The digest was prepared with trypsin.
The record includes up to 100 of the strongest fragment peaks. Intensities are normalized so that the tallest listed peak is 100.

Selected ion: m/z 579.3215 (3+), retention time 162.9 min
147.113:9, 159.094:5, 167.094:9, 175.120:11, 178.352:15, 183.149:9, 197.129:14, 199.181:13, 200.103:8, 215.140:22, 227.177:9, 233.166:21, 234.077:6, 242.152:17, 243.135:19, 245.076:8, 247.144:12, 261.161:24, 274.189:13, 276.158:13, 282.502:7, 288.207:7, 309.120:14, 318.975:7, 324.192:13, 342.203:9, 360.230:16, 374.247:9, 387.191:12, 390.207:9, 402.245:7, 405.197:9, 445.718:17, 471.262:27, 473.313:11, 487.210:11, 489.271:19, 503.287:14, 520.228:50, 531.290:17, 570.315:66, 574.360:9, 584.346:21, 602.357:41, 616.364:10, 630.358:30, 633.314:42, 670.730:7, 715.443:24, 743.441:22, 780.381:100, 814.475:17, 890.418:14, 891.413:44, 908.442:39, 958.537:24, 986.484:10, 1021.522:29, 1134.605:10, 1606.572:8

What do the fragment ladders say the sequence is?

With m/z 579.3215 and charge 3+, the precursor has a neutral mass of 1734.943 Da.

Reading the y ions from the C-terminus, with water plus a proton (19.018) as the start:
y1 147.113: +128.095 = K
y2 276.158: +129.045 = E
y3 405.197: +129.039 = E
y4 520.228: +115.031 = D
y5 633.314: +113.086 = L/I
y6 780.381: +147.067 = F
y7 908.442: +128.061 = Q
y8 1021.522: +113.080 = L/I
y9 1134.605: +113.083 = L/I
MH+ - last y ion: 601.34 = an unassigned stretch

The b series is read from the N-terminus and starts from a proton (1.007):
b2 243.135: +242.128 = tentatively E + L/I, or K + N, order unknown
b3 342.203: +99.068 = V
b4 489.271: +147.068 = F
b5 602.357: +113.086 = L/I
b6 715.443: +113.086 = L/I

These steps get as far as [gap 242.128]VFLLLQFLDEEK, leaving the gaps open. L stands for leucine or isoleucine, which have the same mass.

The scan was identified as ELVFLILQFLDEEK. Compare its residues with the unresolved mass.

242.128 Da is EL, whose residues add up to 242.127.
Whole peptide: calculated 1734.944 Da, measured 1734.943.

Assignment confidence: almost certain
Labelled peaks:
* 147.113 = y1
* 199.181 = int LI-CO
* 215.140 = a2
* 227.177 = int LI
* 233.166 = int FL-CO
* 242.152 = int LQ
* 243.135 = b2
* 245.076 = int DE
* 247.144 = int VF
* 261.161 = int FL
* 276.158 = y2
* 324.192 = b3-H2O
* 342.203 = b3
* 360.230 = int LVF
* 374.247 = int FLI
* 387.191 = y3-H2O
* 405.197 = y3
* 445.718 = y7-H2O++
* 471.262 = b4-H2O
* 473.313 = int LVFL
* 489.271 = b4
* 520.228 = y4
* 574.360 = a5
* 584.346 = b5-H2O
* 602.357 = b5
* 633.314 = y5
* 715.443 = b6
* 780.381 = y6
* 890.418 = y7-H2O
* 891.413 = y7-NH3
* 908.442 = y7
* 1021.522 = y8
* 1134.605 = y9